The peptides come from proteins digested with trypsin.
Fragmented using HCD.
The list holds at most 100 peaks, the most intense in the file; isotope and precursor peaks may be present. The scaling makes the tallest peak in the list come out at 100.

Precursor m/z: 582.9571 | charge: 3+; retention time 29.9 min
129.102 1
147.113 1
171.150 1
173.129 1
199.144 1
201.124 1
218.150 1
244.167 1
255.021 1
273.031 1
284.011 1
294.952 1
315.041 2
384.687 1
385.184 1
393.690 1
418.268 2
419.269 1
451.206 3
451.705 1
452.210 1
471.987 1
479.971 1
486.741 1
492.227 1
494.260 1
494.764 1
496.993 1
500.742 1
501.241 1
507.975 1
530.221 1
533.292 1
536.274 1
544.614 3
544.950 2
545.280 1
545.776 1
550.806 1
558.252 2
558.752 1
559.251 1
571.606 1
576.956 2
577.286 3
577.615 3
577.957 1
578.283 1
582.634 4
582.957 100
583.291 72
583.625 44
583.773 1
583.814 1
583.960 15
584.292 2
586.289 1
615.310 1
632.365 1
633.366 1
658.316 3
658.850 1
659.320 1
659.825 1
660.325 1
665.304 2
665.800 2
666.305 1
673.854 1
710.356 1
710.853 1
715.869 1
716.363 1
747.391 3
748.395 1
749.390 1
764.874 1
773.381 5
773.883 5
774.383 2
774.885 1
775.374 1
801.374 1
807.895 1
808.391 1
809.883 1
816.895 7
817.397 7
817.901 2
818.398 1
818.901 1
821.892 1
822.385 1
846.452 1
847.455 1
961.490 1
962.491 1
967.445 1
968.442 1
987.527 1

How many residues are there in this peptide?
It has 15 residues.

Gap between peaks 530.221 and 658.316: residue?
The peaks are 128.095 apart, matching lysine (K) with residue mass 128.095.

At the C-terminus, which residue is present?
The residue is lysine (K).

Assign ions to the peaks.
{"147.11": "y1 +K", "218.15": "y2 +A", "418.27": "y4 +LS", "533.29": "y5 +D", "632.37": "y6 +V", "747.39": "y7 +D", "846.45": "y8 +V", "961.49": "y9 +D", "673.85": "y12²⁺ +EKQ", "544.61": "y14³⁺ +RE", "530.22": "b4", "658.32": "b5 +K", "393.69": "b6²⁺ +Q", "451.21": "b7²⁺ +D", "500.74": "b8²⁺ +V", "558.25": "b9²⁺ +D", "665.30": "b11²⁺ +VD", "129.10": "y1-H2O", "201.12": "y2-NH3", "536.27": "y10-H2O²⁺", "807.90": "y14-NH3²⁺", "384.69": "b6-H2O²⁺", "385.18": "b6-NH3²⁺", "492.23": "b8-NH3²⁺", "576.96": "parent-H2O³⁺", "577.29": "parent-NH3³⁺", "582.96": "parent³⁺", "419.27": "y4+i", "451.71": "b7²⁺+i", "452.21": "b7²⁺+2i", "501.24": "b8²⁺+i", "544.95": "y14³⁺+i", "545.28": "y14³⁺+2i", "558.75": "b9²⁺+i", "559.25": "b9²⁺+2i", "577.62": "parent-NH3³⁺+i", "583.29": "parent³⁺+i", "583.63": "parent³⁺+2i", "583.96": "parent³⁺+3i", "633.37": "y6+i", "659.32": "b5+i", "665.80": "b11²⁺+i", "666.31": "b11²⁺+2i", "748.40": "y7+i", "808.39": "y14-NH3²⁺+i", "847.46": "y8+i", "962.49": "y9+i"}

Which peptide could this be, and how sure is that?
DREEKQDVDVDLSAK
Confidence: high, 99%
Other contenders: none close